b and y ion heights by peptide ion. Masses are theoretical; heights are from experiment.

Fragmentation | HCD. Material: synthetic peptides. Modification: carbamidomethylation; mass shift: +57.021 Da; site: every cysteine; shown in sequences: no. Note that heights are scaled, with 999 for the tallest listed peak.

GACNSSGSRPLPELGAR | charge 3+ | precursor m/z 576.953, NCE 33
- m/z: 129.07; Int: 161 "b2+"
- m/z: 175.12; Int: 148 "y1+"
- m/z: 289.10; Int: 111 "b3+"
- m/z: 303.18; Int: 20 "y3+"
- m/z: 321.68; Int: 62 "y6++"
- m/z: 416.26; Int: 154 "y4+"
- m/z: 545.30; Int: 20 "y5+"
- m/z: 548.32; Int: 66 "y10++"
- m/z: 576.83; Int: 553 "y11++"
- m/z: 620.34; Int: 669 "y12++"
- m/z: 642.36; Int: 239 "y6+"
- m/z: 663.86; Int: 937 "y13++"
- m/z: 720.88; Int: 999 "y14++"
- m/z: 800.90; Int: 484 "y15++"
- m/z: 852.49; Int: 147 "y8+"
- m/z: 974.41; Int: 23 "b10+"

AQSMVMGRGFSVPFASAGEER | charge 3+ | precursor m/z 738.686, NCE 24
- m/z: 175.12; Int: 36 "y1+"
- m/z: 200.10; Int: 210 "b2+"
- m/z: 287.14; Int: 67 "b3+"
- m/z: 482.23; Int: 999 "y9++"
- m/z: 490.23; Int: 61 "y4+"
- m/z: 531.76; Int: 60 "y10++"
- m/z: 561.26; Int: 51 "y5+"
- m/z: 576.77; Int: 71 "b11++"
- m/z: 626.30; Int: 105 "b12++"
- m/z: 648.28; Int: 184 "b6+"
- m/z: 648.29; Int: 184 "y6+"
- m/z: 719.33; Int: 261 "y7+"
- m/z: 783.88; Int: 105 "b15++"
- m/z: 783.89; Int: 105 "y15++"
- m/z: 849.41; Int: 188 "y16++"
- m/z: 866.40; Int: 111 "y8+"
- m/z: 898.94; Int: 185 "y17++"
- m/z: 963.45; Int: 820 "y9+"
- m/z: 964.46; Int: 463 "y18++"
- m/z: 1007.98; Int: 569 "y19++"
- m/z: 1152.53; Int: 76 "b11+"
- m/z: 1251.60; Int: 346 "b12+"

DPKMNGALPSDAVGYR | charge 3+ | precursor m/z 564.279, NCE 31
- m/z: 175.12; Int: 103 "y1+"
- m/z: 213.09; Int: 30 "b2+"
- m/z: 322.15; Int: 16 "b6++"
- m/z: 338.18; Int: 21 "y2+"
- m/z: 341.18; Int: 28 "b3+"
- m/z: 357.67; Int: 44 "b7++"
- m/z: 395.20; Int: 182 "y3+"
- m/z: 432.71; Int: 999 "y8++"
- m/z: 462.73; Int: 5 "b9++"
- m/z: 472.22; Int: 26 "b4+"
- m/z: 489.26; Int: 44 "y9++"
- m/z: 494.27; Int: 139 "y4+"
- m/z: 565.31; Int: 410 "y5+"
- m/z: 586.27; Int: 14 "b5+"
- m/z: 643.29; Int: 149 "b6+"
- m/z: 680.34; Int: 233 "y6+"
- m/z: 714.32; Int: 434 "b7+"
- m/z: 767.37; Int: 356 "y7+"
- m/z: 827.41; Int: 195 "b8+"
- m/z: 864.42; Int: 759 "y8+"
- m/z: 977.51; Int: 20 "y9+"

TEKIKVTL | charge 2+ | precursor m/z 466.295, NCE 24
- m/z: 132.10; Int: 999 "y1+"
- m/z: 231.10; Int: 534 "b2+"
- m/z: 233.15; Int: 610 "y2+"
- m/z: 351.25; Int: 371 "y6++"
- m/z: 415.77; Int: 111 "y7++"
- m/z: 460.31; Int: 116 "y4+"
- m/z: 472.28; Int: 150 "b4+"
- m/z: 573.40; Int: 361 "y5+"
- m/z: 600.37; Int: 125 "b5+"
- m/z: 699.44; Int: 296 "b6+"
- m/z: 701.49; Int: 836 "y6+"

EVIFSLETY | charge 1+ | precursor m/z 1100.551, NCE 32
- m/z: 182.08; Int: 130 "y1+"
- m/z: 229.12; Int: 999 "b2+"
- m/z: 283.13; Int: 184 "y2+"
- m/z: 342.20; Int: 676 "b3+"
- m/z: 412.17; Int: 21 "y3+"
- m/z: 489.27; Int: 115 "b4+"
- m/z: 576.30; Int: 133 "b5+"
- m/z: 612.29; Int: 5 "y5+"
- m/z: 689.39; Int: 16 "b6+"
- m/z: 818.43; Int: 12 "b7+"
- m/z: 919.48; Int: 3 "b8+"

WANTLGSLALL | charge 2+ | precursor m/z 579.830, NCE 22
- m/z: 132.10; Int: 371 "y1+"
- m/z: 245.19; Int: 559 "y2+"
- m/z: 258.12; Int: 37 "b2+"
- m/z: 316.22; Int: 70 "y3+"
- m/z: 372.17; Int: 56 "b3+"
- m/z: 429.31; Int: 58 "y4+"
- m/z: 473.21; Int: 51 "b4+"
- m/z: 573.36; Int: 92 "y6+"
- m/z: 586.30; Int: 78 "b5+"
- m/z: 686.44; Int: 38 "y7+"
- m/z: 730.35; Int: 63 "b7+"
- m/z: 843.44; Int: 170 "b8+"
- m/z: 914.47; Int: 999 "b9+"
- m/z: 1027.56; Int: 227 "b10+"

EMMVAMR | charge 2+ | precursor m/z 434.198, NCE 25
- m/z: 175.12; Int: 123 "y1+"
- m/z: 238.64; Int: 29 "y4++"
- m/z: 261.09; Int: 145 "b2+"
- m/z: 304.16; Int: 94 "y5++"
- m/z: 306.16; Int: 152 "y2+"
- m/z: 377.20; Int: 999 "y3+"
- m/z: 392.13; Int: 13 "b3+"
- m/z: 476.26; Int: 633 "y4+"
- m/z: 607.31; Int: 879 "y5+"
- m/z: 738.35; Int: 32 "y6+"

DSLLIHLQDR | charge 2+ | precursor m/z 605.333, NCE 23
- m/z: 175.12; Int: 124 "y1+"
- m/z: 203.07; Int: 45 "b2+"
- m/z: 290.15; Int: 39 "y2+"
- m/z: 316.15; Int: 400 "b3+"
- m/z: 334.68; Int: 95 "y5++"
- m/z: 391.22; Int: 131 "y6++"
- m/z: 418.20; Int: 130 "y3+"
- m/z: 429.23; Int: 527 "b4+"
- m/z: 447.76; Int: 252 "y7++"
- m/z: 504.30; Int: 223 "y8++"
- m/z: 531.29; Int: 297 "y4+"
- m/z: 542.32; Int: 185 "b5+"
- m/z: 547.82; Int: 376 "y9++"
- m/z: 668.35; Int: 999 "y5+"
- m/z: 679.38; Int: 196 "b6+"
- m/z: 781.43; Int: 638 "y6+"
- m/z: 792.46; Int: 90 "b7+"
- m/z: 894.52; Int: 215 "y7+"
- m/z: 920.52; Int: 46 "b8+"
- m/z: 1007.60; Int: 27 "y8+"
- m/z: 1035.55; Int: 122 "b9+"

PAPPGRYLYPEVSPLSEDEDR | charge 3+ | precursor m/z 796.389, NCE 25
- m/z: 169.10; Int: 790 "b2+"
- m/z: 175.12; Int: 165 "y1+"
- m/z: 266.15; Int: 98 "b3+"
- m/z: 290.15; Int: 82 "y2+"
- m/z: 363.20; Int: 10 "b4+"
- m/z: 370.20; Int: 8 "b7++"
- m/z: 419.19; Int: 120 "y3+"
- m/z: 426.74; Int: 44 "b8++"
- m/z: 432.19; Int: 19 "y7++"
- m/z: 480.72; Int: 999 "y8++"
- m/z: 508.27; Int: 224 "b9++"
- m/z: 524.23; Int: 476 "y9++"
- m/z: 534.22; Int: 69 "y4+"
- m/z: 556.80; Int: 54 "b10++"
- m/z: 573.77; Int: 33 "y10++"
- m/z: 621.32; Int: 316 "b11++"
- m/z: 663.26; Int: 92 "y5+"
- m/z: 670.85; Int: 226 "b12++"
- m/z: 686.82; Int: 633 "y12++"
- m/z: 714.37; Int: 271 "b13++"
- m/z: 750.29; Int: 342 "y6+"
- m/z: 762.90; Int: 12 "b14++"
- m/z: 768.35; Int: 73 "y13++"
- m/z: 819.44; Int: 23 "b15++"
- m/z: 852.47; Int: 72 "b8+"
- m/z: 862.95; Int: 12 "b16++"
- m/z: 863.37; Int: 133 "y7+"
- m/z: 960.43; Int: 880 "y8+"
- m/z: 1012.98; Int: 42 "y17++"
- m/z: 1015.54; Int: 289 "b9+"
- m/z: 1047.46; Int: 534 "y9+"
- m/z: 1061.51; Int: 459 "y18++"
- m/z: 1110.03; Int: 878 "y19++"
- m/z: 1145.55; Int: 131 "y20++"
- m/z: 1146.53; Int: 265 "y10+"
- m/z: 1241.63; Int: 97 "b11+"
- m/z: 1275.57; Int: 47 "y11+"
- m/z: 1340.70; Int: 60 "b12+"
- m/z: 1372.62; Int: 142 "y12+"
- m/z: 1427.73; Int: 65 "b13+"
- m/z: 1535.69; Int: 10 "y13+"

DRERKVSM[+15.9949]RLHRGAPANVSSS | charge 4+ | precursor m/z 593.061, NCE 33
- m/z: 106.05; Int: 676 "y1+"
- m/z: 193.08; Int: 999 "y2+"
- m/z: 279.14; Int: 136 "b4++"
- m/z: 280.11; Int: 220 "y3+"
- m/z: 562.29; Int: 636 "y16+++"
- m/z: 570.31; Int: 221 "b14+++"
- m/z: 626.34; Int: 81 "b16+++"
- m/z: 664.35; Int: 842 "b17+++"
- m/z: 676.36; Int: 310 "y13++"
- m/z: 697.38; Int: 336 "b18+++"
- m/z: 700.04; Int: 144 "y19+++"
- m/z: 726.39; Int: 305 "b19+++"
- m/z: 755.40; Int: 137 "b20+++"

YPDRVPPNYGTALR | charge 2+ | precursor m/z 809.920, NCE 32
- m/z: 175.12; Int: 338 "y1+"
- m/z: 261.12; Int: 65 "b2+"
- m/z: 359.24; Int: 31 "y3+"
- m/z: 494.76; Int: 163 "y9++"
- m/z: 517.31; Int: 36 "y5+"
- m/z: 532.25; Int: 296 "b4+"
- m/z: 622.35; Int: 999 "y11++"
- m/z: 630.80; Int: 36 "b11++"
- m/z: 631.32; Int: 178 "b5+"
- m/z: 666.32; Int: 44 "b12++"
- m/z: 679.86; Int: 169 "y12++"
- m/z: 680.37; Int: 157 "y6+"
- m/z: 728.37; Int: 58 "b6+"
- m/z: 728.39; Int: 58 "y13++"
- m/z: 891.47; Int: 71 "y8+"
- m/z: 939.47; Int: 65 "b8+"
- m/z: 988.52; Int: 888 "y9+"
- m/z: 1087.59; Int: 241 "y10+"
- m/z: 1102.53; Int: 34 "b9+"
- m/z: 1159.55; Int: 45 "b10+"
- m/z: 1331.64; Int: 53 "b12+"
- m/z: 1444.72; Int: 85 "b13+"

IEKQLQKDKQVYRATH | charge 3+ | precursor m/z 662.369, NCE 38
- m/z: 129.07; Int: 43 "y2++"
- m/z: 156.08; Int: 999 "y1+"
- m/z: 243.13; Int: 222 "b2+"
- m/z: 257.12; Int: 147 "y2+"
- m/z: 328.16; Int: 113 "y3+"
- m/z: 371.23; Int: 65 "b3+"
- m/z: 437.73; Int: 56 "y7++"
- m/z: 484.26; Int: 137 "y4+"
- m/z: 499.29; Int: 310 "b4+"
- m/z: 501.78; Int: 113 "y8++"
- m/z: 556.33; Int: 22 "b9++"
- m/z: 559.29; Int: 40 "y9++"
- m/z: 612.37; Int: 45 "b5+"
- m/z: 623.34; Int: 163 "y10++"
- m/z: 647.33; Int: 471 "y5+"
- m/z: 687.37; Int: 92 "y11++"
- m/z: 740.43; Int: 27 "b6+"
- m/z: 743.91; Int: 271 "y12++"
- m/z: 746.39; Int: 645 "y6+"
- m/z: 807.94; Int: 129 "y13++"
- m/z: 829.47; Int: 32 "b13++"
- m/z: 871.99; Int: 261 "y14++"
- m/z: 874.45; Int: 541 "y7+"
- m/z: 936.51; Int: 112 "y15++"
- m/z: 1002.55; Int: 482 "y8+"
- m/z: 1117.57; Int: 411 "y9+"
- m/z: 1245.67; Int: 207 "y10+"
- m/z: 1373.73; Int: 107 "y11+"
- m/z: 1486.81; Int: 54 "y12+"

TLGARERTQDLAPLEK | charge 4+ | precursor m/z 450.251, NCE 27
- m/z: 147.11; Int: 288 "y1+"
- m/z: 215.14; Int: 59 "b2+"
- m/z: 243.65; Int: 92 "y4++"
- m/z: 276.16; Int: 49 "y2+"
- m/z: 279.17; Int: 12 "y5++"
- m/z: 376.86; Int: 48 "b10+++"
- m/z: 389.24; Int: 22 "y3+"
- m/z: 486.29; Int: 179 "y4+"
- m/z: 528.62; Int: 999 "y14+++"
- m/z: 557.33; Int: 38 "y5+"
- m/z: 564.79; Int: 286 "b10++"
- m/z: 566.32; Int: 420 "y15+++"
- m/z: 621.33; Int: 190 "b11++"
- m/z: 656.85; Int: 106 "b12++"
- m/z: 728.40; Int: 16 "y12++"